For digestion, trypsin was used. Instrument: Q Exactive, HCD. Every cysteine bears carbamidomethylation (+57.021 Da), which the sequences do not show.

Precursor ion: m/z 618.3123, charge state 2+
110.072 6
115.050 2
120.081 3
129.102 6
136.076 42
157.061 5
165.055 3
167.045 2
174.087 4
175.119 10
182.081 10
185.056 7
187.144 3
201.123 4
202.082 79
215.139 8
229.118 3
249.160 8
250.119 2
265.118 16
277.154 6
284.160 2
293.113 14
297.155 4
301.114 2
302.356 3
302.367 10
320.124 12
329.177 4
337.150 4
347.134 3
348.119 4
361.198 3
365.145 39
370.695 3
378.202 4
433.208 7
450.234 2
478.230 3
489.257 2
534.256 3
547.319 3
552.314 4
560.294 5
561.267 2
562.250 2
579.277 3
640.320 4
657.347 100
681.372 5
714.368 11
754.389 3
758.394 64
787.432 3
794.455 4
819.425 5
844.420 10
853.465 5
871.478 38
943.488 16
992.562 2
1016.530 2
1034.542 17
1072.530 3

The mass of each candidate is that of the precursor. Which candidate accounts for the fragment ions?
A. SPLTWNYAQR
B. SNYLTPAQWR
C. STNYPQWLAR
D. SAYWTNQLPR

B, SNYLTPAQWR. b and y ions with a match: 1 for A, 13 for B, 1 for C and 1 for D.

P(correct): 99%
Fragment matches:
| m/z | ion |
|---|---|
| 136.076 | Y immonium |
| 174.087 | a(2) |
| 175.119 | y(1) |
| 185.056 | b(2)-NH3 |
| 187.144 | int. LT-CO |
| 202.082 | b(2) |
| 215.139 | int. LT |
| 249.160 | int. YL-CO |
| 277.154 | int. YL |
| 297.155 | int. PAQ |
| 329.177 | y(5)++ |
| 337.150 | a(3) |
| 347.134 | b(3)-H2O |
| 348.119 | b(3)-NH3 |
| 361.198 | y(2) |
| 365.145 | b(3) |
| 370.695 | y(6)-H2O++ |
| 378.202 | int. YLT |
| 450.234 | a(4) |
| 478.230 | b(4) |
| 489.257 | y(3) |
| 560.294 | y(4) |
| 561.267 | b(5)-H2O |
| 562.250 | b(5)-NH3 |
| 579.277 | b(5) |
| 640.320 | y(5)-NH3 |
| 657.347 | y(5) |
| 758.394 | y(6) |
| 853.465 | y(7)-H2O |
| 871.478 | y(7) |
| 1016.530 | y(8)-H2O |
| 1034.542 | y(8) |
Another precursor seems to contribute: YEVEYTYLR (2+), giving b(2) 293.113, y(4) 552.314, y(6) 844.420, y(7) 943.488, y(8) 1072.530